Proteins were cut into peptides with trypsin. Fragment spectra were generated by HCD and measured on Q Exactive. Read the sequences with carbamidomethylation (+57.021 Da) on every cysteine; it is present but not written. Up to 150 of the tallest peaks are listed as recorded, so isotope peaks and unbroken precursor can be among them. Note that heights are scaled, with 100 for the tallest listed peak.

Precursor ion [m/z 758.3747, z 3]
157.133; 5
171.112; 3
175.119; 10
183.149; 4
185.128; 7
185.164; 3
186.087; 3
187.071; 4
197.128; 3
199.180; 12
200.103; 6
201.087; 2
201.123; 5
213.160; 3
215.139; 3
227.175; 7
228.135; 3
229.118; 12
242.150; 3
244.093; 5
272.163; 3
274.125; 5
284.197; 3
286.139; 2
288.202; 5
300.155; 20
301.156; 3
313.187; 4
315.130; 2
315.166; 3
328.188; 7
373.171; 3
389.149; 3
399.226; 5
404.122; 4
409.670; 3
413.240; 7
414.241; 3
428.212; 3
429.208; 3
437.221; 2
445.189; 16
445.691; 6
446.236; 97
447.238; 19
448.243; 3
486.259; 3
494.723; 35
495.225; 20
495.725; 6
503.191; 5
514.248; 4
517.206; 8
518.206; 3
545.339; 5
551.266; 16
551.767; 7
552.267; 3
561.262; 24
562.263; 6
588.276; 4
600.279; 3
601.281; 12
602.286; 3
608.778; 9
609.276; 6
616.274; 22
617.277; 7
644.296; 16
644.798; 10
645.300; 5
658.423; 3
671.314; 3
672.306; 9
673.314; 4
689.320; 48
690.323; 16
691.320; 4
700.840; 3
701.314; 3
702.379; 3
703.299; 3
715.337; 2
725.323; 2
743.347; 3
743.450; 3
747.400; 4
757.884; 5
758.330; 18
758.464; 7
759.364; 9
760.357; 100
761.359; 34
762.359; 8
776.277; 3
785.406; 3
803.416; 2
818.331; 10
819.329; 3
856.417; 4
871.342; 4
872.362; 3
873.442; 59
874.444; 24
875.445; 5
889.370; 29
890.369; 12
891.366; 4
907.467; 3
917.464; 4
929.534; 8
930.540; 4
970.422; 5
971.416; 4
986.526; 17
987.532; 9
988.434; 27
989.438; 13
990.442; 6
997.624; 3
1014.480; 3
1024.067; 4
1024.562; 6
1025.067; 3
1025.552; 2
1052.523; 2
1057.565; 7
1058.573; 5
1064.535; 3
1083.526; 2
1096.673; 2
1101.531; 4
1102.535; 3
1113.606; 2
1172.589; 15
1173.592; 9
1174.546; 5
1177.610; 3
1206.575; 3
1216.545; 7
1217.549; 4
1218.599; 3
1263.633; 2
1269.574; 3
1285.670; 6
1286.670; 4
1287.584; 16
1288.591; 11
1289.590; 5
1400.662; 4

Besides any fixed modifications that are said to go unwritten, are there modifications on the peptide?
Negative.

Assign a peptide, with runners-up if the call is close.
* ICDQVSDAVLDALLAQDPSSR (confident)

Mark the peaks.
175.119 y1+
446.236 y4+
561.262 y5+
689.320 y6+
760.357 y7+
873.442 y8+
437.221 y8++
986.526 y9+
1057.565 y10+
1172.589 y11+
1285.670 y12+
274.125 b2+
389.149 b3+
517.206 b4+
616.274 b5+
703.299 b6+
818.331 b7+
889.370 b8+
988.434 b9+
1101.531 b10+
1216.545 b11+
1287.584 b12+
1400.662 b13+
429.208 y4-NH3+
671.314 y6-H2O+
856.417 y8-NH3+
970.422 b9-H2O+
1269.574 b12-H2O+
588.276 a5+
157.133 int(AL-CO)
171.112 int(AV)
185.128 int(AL)
185.164 int(VL-CO)
187.071 int(DA)
199.180 int(LL-CO)
200.103 int(AQ)
201.123 int(LD-CO)
213.160 int(VL)
227.175 int(LL)
228.135 int(QV)
229.118 int(LD)
244.093 int(DQ)
284.197 int(AVL)
286.139 int(DAV)
300.155 int(LDA)
313.187 int(LAQ)
315.130 int(AQD)
315.166 int(QVS)
328.188 int(VLD)
373.171 int(VSDA)
399.226 int(DAVL)
404.122 int(CDQ)
413.240 int(LDAL)
428.212 int(LAQD)
503.191 int(CDQV)
301.156 int(LDA) isotope
414.241 int(LDAL) isotope
447.238 y4+ isotope
448.243 y4+ 2nd isotope
518.206 b4+ isotope
562.263 y5+ isotope
617.277 b5+ isotope
690.323 y6+ isotope
691.320 y6+ 2nd isotope
761.359 y7+ isotope
762.359 y7+ 2nd isotope
819.329 b7+ isotope
874.444 y8+ isotope
875.445 y8+ 2nd isotope
890.369 b8+ isotope
891.366 b8+ 2nd isotope
987.532 y9+ isotope
989.438 b9+ isotope
990.442 b9+ 2nd isotope
1058.573 y10+ isotope
1102.535 b10+ isotope
1173.592 y11+ isotope
1217.549 b11+ isotope
1286.670 y12+ isotope
1288.591 b12+ isotope
1289.590 b12+ 2nd isotope

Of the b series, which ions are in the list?
b2, b3, b4, b5, b6, b7, b8, b9, b10, b11, b12 and b13.